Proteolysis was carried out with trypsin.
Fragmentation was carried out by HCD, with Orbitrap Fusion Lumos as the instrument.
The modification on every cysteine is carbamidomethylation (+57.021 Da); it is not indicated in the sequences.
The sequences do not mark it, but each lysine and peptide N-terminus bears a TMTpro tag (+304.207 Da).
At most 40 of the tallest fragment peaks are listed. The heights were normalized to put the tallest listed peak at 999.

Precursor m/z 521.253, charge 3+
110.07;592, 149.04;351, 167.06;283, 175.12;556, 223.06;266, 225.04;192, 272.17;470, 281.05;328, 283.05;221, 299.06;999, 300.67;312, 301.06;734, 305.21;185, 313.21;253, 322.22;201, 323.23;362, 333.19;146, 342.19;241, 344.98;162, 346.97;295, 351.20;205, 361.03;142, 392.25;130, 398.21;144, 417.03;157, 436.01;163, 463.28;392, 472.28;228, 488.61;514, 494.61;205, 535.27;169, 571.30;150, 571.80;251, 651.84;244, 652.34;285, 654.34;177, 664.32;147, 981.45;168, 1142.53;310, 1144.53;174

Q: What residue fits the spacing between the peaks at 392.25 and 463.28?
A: The gap is 71.03, which matches alanine (A), residue mass 71.04.

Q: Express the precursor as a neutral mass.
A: Taking the proton mass 1.00728 off the m/z and then multiplying by 3 gives 1560.737 Da.

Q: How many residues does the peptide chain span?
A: It contains 11 residues.

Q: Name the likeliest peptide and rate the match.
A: SAHTVEHGS(+79.97)PR [99%]

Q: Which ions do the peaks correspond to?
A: {"110.07": "immonium H", "175.12": "y1", "272.17": "y2", "300.67": "b3++", "305.21": "intact tag", "342.19": "b4-H2O++", "351.20": "b4++", "392.25": "b1", "398.21": "y4-H3PO4", "463.28": "b2", "535.27": "y5-H3PO4", "664.32": "y6-H3PO4"}

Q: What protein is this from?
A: Scavenger receptor class F member 2 (SCARF2, Q96GP6), residues 710 to 720.